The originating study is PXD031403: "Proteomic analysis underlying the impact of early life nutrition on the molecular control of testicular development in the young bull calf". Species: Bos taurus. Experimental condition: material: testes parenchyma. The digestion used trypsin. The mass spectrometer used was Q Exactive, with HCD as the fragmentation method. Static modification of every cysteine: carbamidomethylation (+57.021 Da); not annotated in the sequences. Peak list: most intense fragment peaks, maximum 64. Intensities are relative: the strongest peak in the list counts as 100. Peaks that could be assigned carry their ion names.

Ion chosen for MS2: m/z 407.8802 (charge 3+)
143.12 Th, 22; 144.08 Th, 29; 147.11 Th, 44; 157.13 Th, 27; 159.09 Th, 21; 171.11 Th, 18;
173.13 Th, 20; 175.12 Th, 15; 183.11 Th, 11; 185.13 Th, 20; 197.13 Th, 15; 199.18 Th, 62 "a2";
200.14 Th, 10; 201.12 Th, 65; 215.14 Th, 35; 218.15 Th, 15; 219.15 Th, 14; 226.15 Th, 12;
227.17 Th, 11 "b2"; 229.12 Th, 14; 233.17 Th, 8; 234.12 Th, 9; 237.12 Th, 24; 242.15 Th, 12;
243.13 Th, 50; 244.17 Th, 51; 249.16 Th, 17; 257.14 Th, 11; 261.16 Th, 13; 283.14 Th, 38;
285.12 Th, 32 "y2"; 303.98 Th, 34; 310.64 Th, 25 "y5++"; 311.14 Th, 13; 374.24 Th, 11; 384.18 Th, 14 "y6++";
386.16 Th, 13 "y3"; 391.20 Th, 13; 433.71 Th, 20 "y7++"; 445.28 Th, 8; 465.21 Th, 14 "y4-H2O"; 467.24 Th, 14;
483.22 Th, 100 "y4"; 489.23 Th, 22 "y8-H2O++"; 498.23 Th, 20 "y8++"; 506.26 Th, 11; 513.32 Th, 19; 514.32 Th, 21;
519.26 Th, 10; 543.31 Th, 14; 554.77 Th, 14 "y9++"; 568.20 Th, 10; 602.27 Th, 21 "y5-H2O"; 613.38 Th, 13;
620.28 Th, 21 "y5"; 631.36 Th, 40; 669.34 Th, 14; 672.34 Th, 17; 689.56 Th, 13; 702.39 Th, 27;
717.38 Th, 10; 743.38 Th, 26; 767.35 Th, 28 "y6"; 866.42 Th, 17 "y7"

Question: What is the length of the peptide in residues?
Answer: It contains 10 residues.

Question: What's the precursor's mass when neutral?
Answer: 1220.619 Da [(m/z − 1.00728) × 3].

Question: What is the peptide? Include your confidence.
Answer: ILEVFHPTHE
Probability: 99%
Alternative assignments: nothing close

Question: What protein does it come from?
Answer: Nucleotide exchange factor SIL1 (SIL1, Q32KV6), residues 63 to 72.

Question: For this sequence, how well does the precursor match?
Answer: The theoretical m/z is 407.8803, which gives an error of -0.2 ppm.